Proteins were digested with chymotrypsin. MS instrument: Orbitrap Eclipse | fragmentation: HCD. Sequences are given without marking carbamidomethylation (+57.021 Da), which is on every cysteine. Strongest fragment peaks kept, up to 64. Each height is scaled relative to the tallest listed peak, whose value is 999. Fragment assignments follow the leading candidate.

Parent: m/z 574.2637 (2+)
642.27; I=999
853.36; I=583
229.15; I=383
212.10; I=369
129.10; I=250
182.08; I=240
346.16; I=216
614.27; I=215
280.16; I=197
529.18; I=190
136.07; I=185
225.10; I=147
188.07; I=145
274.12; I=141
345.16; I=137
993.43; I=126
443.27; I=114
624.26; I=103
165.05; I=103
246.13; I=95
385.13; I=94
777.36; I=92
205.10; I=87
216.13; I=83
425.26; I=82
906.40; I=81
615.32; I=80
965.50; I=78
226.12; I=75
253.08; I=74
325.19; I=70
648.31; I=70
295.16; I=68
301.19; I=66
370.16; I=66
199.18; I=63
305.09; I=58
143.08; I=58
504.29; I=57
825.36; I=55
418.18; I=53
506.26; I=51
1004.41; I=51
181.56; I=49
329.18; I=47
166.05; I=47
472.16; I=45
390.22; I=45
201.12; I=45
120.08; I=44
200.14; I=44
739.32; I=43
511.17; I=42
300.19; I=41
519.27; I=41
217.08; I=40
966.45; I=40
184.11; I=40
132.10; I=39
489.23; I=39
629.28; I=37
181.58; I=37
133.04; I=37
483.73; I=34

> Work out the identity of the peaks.
| m/z | ion |
|---|---|
| 133.04 | imm. C(cam) |
| 136.07 | imm. Y |
| 182.08 | y1 |
| 184.11 | internal PN-CO |
| 212.10 | internal PN |
| 225.10 | b2 |
| 295.16 | y2 |
| 305.09 | internal CSG |
| 325.19 | internal LPN |
| 370.16 | b7++ |
| 385.13 | b3 |
| 418.18 | b8-H2O++ |
| 472.16 | b4 |
| 483.73 | b9++ |
| 489.23 | y4-NH3 |
| 506.26 | y4 |
| 511.17 | b5-H2O |
| 529.18 | b5 |
| 614.27 | a6 |
| 624.26 | b6-H2O |
| 642.27 | b6 |
| 739.32 | b7 |
| 825.36 | a8 |
| 853.36 | b8 |
| 906.40 | y8-NH3 |
| 966.45 | b9 |

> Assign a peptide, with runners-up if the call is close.
SHCSGLPNIY (confidence 99%)

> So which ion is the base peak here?
m/z 642.27 is identified as b6, representing the first 6 residues (SHCSGL), charge 1+.

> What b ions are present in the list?
b2, b3, b4, b5, b6, b7, b8 and b9.